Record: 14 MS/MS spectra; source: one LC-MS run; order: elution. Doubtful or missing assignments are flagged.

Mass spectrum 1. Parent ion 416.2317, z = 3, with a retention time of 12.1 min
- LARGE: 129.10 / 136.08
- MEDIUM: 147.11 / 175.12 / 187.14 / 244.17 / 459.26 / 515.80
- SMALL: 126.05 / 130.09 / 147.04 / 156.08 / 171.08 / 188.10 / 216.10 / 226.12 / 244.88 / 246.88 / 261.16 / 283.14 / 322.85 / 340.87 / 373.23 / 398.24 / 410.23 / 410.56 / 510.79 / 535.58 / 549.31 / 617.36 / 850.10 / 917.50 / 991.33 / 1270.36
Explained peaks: 129.10 y1-18 | 515.80 y10^2 | 459.26 y9^2 | 147.11 y1 | 410.56 parent-17^3 isotope | 373.23 y7^2 | 261.16 y3 | 617.36 y6 | 216.10 b2 | 188.10 a2 | 130.09 y1-17 | 917.50 y9 | 410.23 parent-17^3
Putative peptide: NTIGDKDKIGGK as its M+1 isotope
Confidence: 99%

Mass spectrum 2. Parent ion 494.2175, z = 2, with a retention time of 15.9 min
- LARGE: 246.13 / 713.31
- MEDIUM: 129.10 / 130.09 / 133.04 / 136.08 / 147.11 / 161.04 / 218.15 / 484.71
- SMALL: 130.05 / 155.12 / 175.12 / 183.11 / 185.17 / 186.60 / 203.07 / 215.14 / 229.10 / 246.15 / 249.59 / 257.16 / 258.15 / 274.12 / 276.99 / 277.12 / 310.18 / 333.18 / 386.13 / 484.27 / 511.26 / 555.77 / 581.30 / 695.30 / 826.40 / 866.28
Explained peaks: 246.13 a2 | 713.31 y6 | 129.10 y1-18 | 147.11 y1 | 130.09 y1-17 | 484.71 parent-18^2 | 133.04 a1 | 136.08 Imm-Y | 274.12 b2 | 310.18 y2 | 826.40 y7 | 511.26 y4 | 203.07 internal-SD | 695.30 y6-18
Putative peptide: C(cam)ISDNSYK as its M+1 isotope
Confidence: 99%

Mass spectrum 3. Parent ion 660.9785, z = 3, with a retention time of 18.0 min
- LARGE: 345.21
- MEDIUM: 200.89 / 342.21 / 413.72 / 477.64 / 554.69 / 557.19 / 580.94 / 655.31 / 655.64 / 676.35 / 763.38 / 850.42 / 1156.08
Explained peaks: 345.21 y3 | 763.38 y7 | 676.35 y6 | 850.42 y8 | 655.31 parent-17^3 | 342.21 b3
Putative peptide: NKVNFGENNNSSTTEPTK
Confidence: 90%

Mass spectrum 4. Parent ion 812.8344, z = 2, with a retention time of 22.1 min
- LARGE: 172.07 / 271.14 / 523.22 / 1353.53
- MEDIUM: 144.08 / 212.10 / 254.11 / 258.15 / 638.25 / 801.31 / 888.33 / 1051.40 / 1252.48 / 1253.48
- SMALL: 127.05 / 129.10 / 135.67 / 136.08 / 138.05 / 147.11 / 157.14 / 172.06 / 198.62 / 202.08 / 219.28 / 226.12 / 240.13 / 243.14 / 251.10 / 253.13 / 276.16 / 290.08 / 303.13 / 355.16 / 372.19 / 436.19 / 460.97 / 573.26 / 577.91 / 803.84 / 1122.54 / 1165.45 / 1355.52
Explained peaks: 271.14 b3 | 172.07 b2 | 1353.53 y11 | 523.22 y4 | 888.33 y7 | 144.08 a2 | 1051.40 y8 | 1253.48 y10 isotope | 638.25 y5 | 1252.48 y10 | 801.31 y6 | 258.15 y2-18 | 254.11 b3-17 | 436.19 y3 | 243.14 a3 | 372.19 b4 | 355.16 b4-17 | 147.11 y1 | 1165.45 y9 | 129.10 y1-18 | 136.08 Imm-Y | 202.08 internal-SN | 276.16 y2 | 573.26 b6 | 251.10 internal-YS | 303.13 internal-TSN | 253.13 b3-18 | 290.08 internal-C(cam)E
Putative peptide: NGVTSNYSYDSC(cam)EK as its M+1 isotope
Confidence: 99%

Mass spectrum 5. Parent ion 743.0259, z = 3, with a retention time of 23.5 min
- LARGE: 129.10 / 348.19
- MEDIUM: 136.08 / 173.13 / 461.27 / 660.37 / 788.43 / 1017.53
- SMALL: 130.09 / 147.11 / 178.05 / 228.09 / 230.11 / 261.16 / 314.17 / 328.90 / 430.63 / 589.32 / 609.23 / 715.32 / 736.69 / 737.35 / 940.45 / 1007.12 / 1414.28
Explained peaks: 129.10 y1-18 | 348.19 y3 | 136.08 Imm-Y | 173.13 a2 | 788.43 y7 | 1017.53 y9 | 660.37 y6 | 461.27 y4 | 589.32 y5 | 261.16 y2 | 147.11 y1 | 736.69 parent-18^3 | 230.11 internal-TQ | 130.09 y1-17
Putative peptide: TVKPNTNC(cam)YMTQQAQISNK as its M+1 isotope
Confidence: 85%

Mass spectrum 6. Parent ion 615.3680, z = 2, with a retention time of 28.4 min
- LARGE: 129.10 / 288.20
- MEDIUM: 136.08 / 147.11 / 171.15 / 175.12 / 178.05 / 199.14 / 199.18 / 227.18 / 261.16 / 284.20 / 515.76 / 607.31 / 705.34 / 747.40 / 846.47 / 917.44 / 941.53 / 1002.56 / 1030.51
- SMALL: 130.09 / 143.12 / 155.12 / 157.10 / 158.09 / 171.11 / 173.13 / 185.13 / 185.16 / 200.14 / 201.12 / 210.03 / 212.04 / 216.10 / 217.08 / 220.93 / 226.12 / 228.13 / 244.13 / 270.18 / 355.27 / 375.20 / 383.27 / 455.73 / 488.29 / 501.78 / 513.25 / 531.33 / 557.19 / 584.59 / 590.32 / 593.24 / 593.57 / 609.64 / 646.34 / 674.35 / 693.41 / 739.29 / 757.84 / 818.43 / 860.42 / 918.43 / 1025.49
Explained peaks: 288.20 y2 | 199.18 a2 | 175.12 y1 | 846.47 y7 | 284.20 b3 | 1002.56 y9 | 747.40 y6 | 941.53 b9 | 227.18 b2 | 531.33 y4 | 501.78 y9^2 | 355.27 a4 | 270.18 internal-LGV | 383.27 b4 | 158.09 y1-17
Putative peptide: LLGVVTDKDIR as its M+1 isotope
Confidence: 99%

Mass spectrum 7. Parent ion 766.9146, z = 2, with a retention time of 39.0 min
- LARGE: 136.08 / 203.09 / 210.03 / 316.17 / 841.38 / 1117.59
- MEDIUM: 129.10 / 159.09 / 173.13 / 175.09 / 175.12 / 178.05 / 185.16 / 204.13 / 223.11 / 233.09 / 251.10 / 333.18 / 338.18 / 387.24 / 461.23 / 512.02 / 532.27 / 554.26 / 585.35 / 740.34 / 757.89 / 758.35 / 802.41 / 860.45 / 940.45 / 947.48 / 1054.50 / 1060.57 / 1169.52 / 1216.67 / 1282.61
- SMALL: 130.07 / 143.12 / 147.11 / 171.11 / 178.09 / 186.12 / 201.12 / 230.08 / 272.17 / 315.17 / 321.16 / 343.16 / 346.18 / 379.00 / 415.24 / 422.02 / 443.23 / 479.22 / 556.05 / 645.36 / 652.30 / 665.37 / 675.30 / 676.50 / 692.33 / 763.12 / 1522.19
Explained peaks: 203.09 b2 | 316.17 b3 | 1117.59 y11 | 947.48 y9 | 175.09 a2 | 532.27 y5 | 204.13 y2 | 585.35 b6 | 333.18 y3 | 757.89 parent-17^2 | 129.10 y1-18 | 387.24 a4 | 461.23 y4 | 1216.67 y12 | 860.45 y8 | 1060.57 y10 | 415.24 b4 | 645.36 y6 | 315.17 y3-18 | 147.11 y1 | 665.37 y13^2 | 443.23 y4-18 | 186.12 y2-18
Putative peptide: MALVGLSNTLAQEGK as its M+1 isotope
Confidence: 99%

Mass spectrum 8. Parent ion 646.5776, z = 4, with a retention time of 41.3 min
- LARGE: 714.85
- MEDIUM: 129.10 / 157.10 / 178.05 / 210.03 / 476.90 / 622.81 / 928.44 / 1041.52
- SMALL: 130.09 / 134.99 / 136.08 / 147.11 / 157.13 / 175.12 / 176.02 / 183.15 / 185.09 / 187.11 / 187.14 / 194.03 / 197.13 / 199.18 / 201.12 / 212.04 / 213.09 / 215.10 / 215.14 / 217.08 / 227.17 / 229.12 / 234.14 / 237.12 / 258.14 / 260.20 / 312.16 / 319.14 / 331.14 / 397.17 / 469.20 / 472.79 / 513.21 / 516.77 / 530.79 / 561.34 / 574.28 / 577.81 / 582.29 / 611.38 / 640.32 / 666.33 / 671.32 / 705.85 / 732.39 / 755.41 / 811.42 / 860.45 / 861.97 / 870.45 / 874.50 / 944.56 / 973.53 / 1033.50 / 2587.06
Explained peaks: 714.85 y12^2 | 1041.52 b10 | 928.44 b9 | 129.10 y1-18 | 622.81 y10^2 | 476.90 y12^3 | 157.10 internal-PS-28 | 187.14 internal-LT-28 | 136.08 Imm-Y | 147.11 y1 | 199.18 a2 | 215.14 internal-LT | 185.09 internal-PS | 201.12 internal-LS | 213.09 internal-PD | 229.12 internal-DL | 666.33 y11^2 | 130.09 y1-17 | 705.85 y12-18^2 | 732.39 y6 | 227.17 b2 | 582.29 b6-18 | 516.77 y8^2 | 234.14 y2 | 187.11 internal-VD-28 | 258.14 internal-LSG | 215.10 internal-VD | 574.28 y9^2 | 197.13 internal-LT-18 | 397.17 internal-PSPD
Putative peptide: LLSGNDNVDLIPSPDYHFHLTSK as its M+1 isotope
Confidence: 99%

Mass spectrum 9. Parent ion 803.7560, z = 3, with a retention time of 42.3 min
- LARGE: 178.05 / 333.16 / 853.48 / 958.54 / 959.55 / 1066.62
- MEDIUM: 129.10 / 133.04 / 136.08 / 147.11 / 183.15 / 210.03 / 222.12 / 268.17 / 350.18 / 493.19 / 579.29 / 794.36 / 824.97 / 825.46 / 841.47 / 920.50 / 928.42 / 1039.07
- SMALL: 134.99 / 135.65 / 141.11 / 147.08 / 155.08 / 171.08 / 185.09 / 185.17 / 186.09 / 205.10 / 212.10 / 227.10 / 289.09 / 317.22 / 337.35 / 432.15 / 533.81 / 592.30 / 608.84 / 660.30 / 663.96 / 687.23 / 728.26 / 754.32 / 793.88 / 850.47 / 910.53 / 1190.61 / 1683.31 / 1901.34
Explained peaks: 958.54 y19^2 | 1066.62 y10 | 853.48 y17^2 | 333.16 b3 | 129.10 y1-18 | 493.19 b4 | 824.97 y16^2 | 268.17 internal-PLG | 147.11 y1 | 133.04 Imm-C(cam) | 841.47 y8 | 205.10 b2 | 317.22 y3 | 533.81 y10^2 | 212.10 internal-GPG
Putative peptide: FGQC(cam)PLGPGSVELPKGPC(cam)PLGLK as its M+1 isotope
Confidence: 90%

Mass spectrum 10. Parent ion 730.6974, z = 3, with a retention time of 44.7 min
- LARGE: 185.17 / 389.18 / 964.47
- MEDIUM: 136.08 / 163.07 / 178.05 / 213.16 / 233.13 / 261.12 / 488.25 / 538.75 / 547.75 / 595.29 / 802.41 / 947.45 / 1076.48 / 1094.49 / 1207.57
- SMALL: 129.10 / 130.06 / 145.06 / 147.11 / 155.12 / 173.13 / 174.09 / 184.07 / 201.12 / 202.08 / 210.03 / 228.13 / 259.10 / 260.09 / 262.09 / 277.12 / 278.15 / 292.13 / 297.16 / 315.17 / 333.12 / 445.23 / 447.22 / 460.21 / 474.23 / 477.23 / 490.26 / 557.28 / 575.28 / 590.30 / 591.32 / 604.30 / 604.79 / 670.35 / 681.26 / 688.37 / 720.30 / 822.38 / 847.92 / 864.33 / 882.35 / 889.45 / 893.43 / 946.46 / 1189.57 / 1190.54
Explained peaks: 136.08 Imm-Y | 575.28 y9^2 | 889.45 y15^2 | 129.10 y1-18 | 946.46 y16^2 | 147.11 y1
Putative peptide: ALNNNDKTGLGEFKYQYSK
Confidence: 25%
Could also be: QC(cam)AYSSANLVLDSLSNYRK as its M+1 isotope (25%)
Another sequence also explains some of the peaks.

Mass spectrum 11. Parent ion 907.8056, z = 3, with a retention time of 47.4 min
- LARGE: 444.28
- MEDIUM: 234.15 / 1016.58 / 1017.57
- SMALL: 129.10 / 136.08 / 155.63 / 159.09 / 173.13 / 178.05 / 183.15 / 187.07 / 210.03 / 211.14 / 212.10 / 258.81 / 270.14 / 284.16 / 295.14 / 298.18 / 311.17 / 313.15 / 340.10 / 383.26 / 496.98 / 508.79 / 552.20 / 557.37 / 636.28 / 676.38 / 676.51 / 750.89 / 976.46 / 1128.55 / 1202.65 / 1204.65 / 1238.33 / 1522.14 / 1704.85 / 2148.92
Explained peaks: 444.28 y4 | 1016.58 y9 | 234.15 y2 | 183.15 internal-IP-28 | 1202.65 y11 | 212.10 internal-PN | 298.18 internal-PIS | 295.14 internal-PNT-18 | 557.37 y5 | 976.46 b10 | 211.14 internal-IP | 1704.85 b18 | 508.79 y9^2 | 311.17 b3-18 | 313.15 internal-PNT | 1128.55 b12-18 | 129.10 y1-18 | 173.13 a2 | 187.07 internal-DA
Putative peptide: LSQSSSTVDAGILSTADAPNTFIPISK as its M+1 isotope
Confidence: 60%

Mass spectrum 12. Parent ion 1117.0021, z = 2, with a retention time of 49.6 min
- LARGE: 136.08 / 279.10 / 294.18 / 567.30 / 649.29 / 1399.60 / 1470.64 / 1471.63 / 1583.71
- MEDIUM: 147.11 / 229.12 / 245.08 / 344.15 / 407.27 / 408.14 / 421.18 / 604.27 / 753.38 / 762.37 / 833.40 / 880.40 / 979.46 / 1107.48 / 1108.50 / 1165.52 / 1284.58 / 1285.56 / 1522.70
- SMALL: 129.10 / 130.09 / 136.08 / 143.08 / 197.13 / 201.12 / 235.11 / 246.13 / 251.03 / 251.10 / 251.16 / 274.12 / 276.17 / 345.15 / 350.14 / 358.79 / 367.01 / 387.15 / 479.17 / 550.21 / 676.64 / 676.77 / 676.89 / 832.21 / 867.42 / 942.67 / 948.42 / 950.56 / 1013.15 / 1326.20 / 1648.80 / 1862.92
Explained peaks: 1399.60 y11 | 136.08 Imm-Y | 1470.64 y12 | 567.30 y4 | 279.10 internal-YD | 294.18 y2 | 1583.71 y13 | 649.29 b6 | 762.37 b7 | 245.08 internal-DE | 833.40 b8 | 344.15 internal-DEV | 408.14 internal-YDE | 407.27 y3 | 147.11 y1 | 1284.58 y10 | 1107.48 parent-18^2 | 229.12 internal-EV | 753.38 y5 | 421.18 b4 | 867.42 y6 | 948.42 b9 | 350.14 internal-AYD | 251.10 internal-YD-28 | 246.13 internal-C(cam)L-28 | 129.10 y1-18 | 143.08 b2 | 274.12 internal-C(cam)L | 550.21 b5 | 130.09 y1-17 | 201.12 internal-EV-28 | 276.17 y2-18 | 235.11 internal-AY
Putative peptide: AAYDEVLADSNDTNWC(cam)LFK as its M+1 isotope
Confidence: 99%

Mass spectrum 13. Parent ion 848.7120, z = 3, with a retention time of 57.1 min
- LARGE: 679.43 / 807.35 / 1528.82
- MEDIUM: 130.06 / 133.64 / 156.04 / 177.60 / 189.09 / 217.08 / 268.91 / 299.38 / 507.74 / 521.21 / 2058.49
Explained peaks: 807.35 y7 | 217.08 b2 | 189.09 a2 | 521.21 y4
Putative peptide: SEEVALEAC(cam)EFWTAISQAEGC(cam)R as its M+1 isotope
Confidence: 60%

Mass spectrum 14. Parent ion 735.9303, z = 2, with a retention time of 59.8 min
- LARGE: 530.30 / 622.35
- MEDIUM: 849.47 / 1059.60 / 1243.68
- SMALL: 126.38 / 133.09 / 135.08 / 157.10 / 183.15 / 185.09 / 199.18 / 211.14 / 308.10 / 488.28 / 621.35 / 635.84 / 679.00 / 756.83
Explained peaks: 622.35 y10^2 | 530.30 y8^2 | 1059.60 y8 | 849.47 y6 | 1243.68 y10 | 183.15 internal-LP-28 | 621.35 y4 | 157.10 internal-PS-28 | 211.14 internal-LP | 199.18 a2 | 185.09 internal-PS
Putative peptide: LLPSPLIDLFWR as its M+1 isotope
Confidence: 85%

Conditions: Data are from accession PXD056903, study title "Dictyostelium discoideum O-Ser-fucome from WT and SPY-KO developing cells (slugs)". The sample comes from Dictyostelium discoideum. Conditions of this sample: strain: AX3; genotype: wild type; treatment: immunoprecipitation with anti-O-Ser-fucose antibody; extract: anti-FOS immunoprecipitate. The protease here was trypsin. Instrument and fragmentation method: Q Exactive Plus, HCD.